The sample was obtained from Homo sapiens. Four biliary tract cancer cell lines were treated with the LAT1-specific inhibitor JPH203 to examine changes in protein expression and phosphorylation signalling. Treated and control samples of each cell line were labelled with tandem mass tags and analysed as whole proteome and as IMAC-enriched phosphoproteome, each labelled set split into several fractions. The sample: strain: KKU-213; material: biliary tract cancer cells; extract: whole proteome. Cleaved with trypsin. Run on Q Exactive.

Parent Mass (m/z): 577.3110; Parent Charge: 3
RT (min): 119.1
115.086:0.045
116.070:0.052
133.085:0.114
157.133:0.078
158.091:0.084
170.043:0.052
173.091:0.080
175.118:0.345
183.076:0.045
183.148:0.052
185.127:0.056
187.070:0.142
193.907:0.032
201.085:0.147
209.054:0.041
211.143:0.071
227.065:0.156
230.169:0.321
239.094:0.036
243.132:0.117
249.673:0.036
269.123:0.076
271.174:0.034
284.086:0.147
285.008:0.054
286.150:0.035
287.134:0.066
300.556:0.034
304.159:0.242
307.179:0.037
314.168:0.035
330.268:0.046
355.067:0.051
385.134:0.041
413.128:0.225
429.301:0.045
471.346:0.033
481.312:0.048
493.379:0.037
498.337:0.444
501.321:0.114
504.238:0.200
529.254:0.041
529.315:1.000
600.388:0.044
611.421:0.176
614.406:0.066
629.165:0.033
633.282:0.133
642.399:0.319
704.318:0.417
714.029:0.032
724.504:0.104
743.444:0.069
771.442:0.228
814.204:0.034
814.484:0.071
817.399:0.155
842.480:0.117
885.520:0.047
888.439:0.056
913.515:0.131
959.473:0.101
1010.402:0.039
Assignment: [TMT6plex]-AK[Succinyl]LEAAIAEAEER (prob. 90%)
Modified residues: a TMT 6/10/11-plex tag on the N-terminus and succinylation on K2
Formula: C71[13C]4H125N18[15N]O27
Monoisotopic mass: 1728.9097 Da
Error: +0.9 ppm
Cleavages seen: 10 of 12
Protein's organism: Homo sapiens
Observed mass: 1728.911 Da
Assigned peaks:
b2 529.315
y6 704.318
y1 175.118
intact tag 230.169
b3 642.399
y2 304.159
b4 771.442
y4 504.238
y7 817.399
int(EA) 201.085
y5 633.282
b6 913.515
int(LE) 243.132
b5 842.480
a2 501.321
y9 959.473
y1-NH3 158.091
int(EA-CO) 173.091
int(AI-CO) 157.133
a5 814.484
a4 743.444
a3 614.406
y2-NH3 287.134
int(AI) 185.127
y8 888.439
a6 885.520
int(EA-H2O) 183.076
int(LEA) 314.168
y2-H2O 286.150